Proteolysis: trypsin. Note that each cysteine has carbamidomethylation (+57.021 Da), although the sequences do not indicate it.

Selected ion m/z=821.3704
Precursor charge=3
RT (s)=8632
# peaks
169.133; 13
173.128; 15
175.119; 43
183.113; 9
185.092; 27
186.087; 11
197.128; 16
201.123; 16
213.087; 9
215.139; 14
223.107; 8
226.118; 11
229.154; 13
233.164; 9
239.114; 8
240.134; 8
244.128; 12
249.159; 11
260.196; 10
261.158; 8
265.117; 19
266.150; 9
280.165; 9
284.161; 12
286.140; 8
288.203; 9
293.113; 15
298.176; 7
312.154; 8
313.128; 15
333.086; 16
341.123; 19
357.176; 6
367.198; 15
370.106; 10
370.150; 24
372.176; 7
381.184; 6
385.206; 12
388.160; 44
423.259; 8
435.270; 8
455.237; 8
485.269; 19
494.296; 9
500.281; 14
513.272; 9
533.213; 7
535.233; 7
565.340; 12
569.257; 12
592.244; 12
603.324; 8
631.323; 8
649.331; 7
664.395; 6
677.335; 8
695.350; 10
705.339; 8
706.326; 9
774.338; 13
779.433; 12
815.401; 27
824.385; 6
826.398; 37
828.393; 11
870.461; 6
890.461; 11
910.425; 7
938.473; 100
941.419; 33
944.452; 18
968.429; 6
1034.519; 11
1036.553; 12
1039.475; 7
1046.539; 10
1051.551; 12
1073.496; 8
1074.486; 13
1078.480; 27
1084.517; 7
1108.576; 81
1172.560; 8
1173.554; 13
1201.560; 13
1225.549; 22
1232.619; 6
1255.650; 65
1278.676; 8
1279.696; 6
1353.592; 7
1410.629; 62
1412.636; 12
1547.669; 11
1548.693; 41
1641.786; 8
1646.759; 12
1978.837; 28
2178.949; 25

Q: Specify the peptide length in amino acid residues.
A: Length: 21 residues.

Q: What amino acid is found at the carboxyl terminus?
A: R = arginine.

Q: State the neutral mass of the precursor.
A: (m/z − 1.00728) × 3 = 2461.089 Da.

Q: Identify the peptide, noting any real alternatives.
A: SPVTVCGDVHGQFHDMMELFR [0.99]

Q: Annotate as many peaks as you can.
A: 175.119 -> y1, 185.092 -> b2, 266.150 -> b3-H2O, 280.165 -> int. PVT-H2O, 284.161 -> b3, 298.176 -> int. PVT, 333.086 -> int. CGD, 367.198 -> b4-H2O, 385.206 -> b4, 435.270 -> y3, 677.335 -> y5-H2O, 695.350 -> y5, 774.338 -> y12++, 826.398 -> y6, 941.419 -> y7, 1078.480 -> y8, 1225.549 -> y9, 1353.592 -> y10, 1410.629 -> y11, 1547.669 -> y12, 1646.759 -> y13, 1978.837 -> y16, 2178.949 -> y18

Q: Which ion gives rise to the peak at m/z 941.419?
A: The signal at m/z 941.419 is annotated y7: the last 7 residues (DMMELFR), charge 1+.

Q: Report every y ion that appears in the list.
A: y1, y3, y5, y6, y7, y8, y9, y10, y11, y12, y13, y16 and y18.

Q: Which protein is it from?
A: Serine/threonine-protein phosphatase (C1LZY9), residues 52 to 72.